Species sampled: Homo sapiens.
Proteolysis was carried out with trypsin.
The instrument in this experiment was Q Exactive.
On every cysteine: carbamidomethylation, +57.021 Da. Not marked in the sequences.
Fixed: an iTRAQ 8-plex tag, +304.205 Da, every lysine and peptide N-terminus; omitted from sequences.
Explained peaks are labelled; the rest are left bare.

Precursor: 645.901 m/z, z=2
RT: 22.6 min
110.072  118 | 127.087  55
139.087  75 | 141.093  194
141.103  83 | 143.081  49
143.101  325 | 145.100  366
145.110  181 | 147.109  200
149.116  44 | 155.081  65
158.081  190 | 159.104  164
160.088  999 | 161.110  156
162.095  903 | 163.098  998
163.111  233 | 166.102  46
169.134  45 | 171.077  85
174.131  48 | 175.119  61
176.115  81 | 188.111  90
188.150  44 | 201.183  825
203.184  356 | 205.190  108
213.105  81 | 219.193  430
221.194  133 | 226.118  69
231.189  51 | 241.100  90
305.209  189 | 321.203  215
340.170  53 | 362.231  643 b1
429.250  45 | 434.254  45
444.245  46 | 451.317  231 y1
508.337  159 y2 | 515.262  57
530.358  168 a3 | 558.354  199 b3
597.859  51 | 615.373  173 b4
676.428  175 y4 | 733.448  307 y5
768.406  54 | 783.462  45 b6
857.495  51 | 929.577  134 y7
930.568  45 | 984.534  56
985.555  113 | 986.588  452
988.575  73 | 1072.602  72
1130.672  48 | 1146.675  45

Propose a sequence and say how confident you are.
GPVGPAGK 0.95

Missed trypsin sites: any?
Zero missed sites.

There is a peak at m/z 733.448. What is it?
Ion: y5. m/z: 733.448. Corresponds to the last 5 residues (GPAGK), charge 1+.

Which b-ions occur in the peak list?
b1, b3, b4 and b6.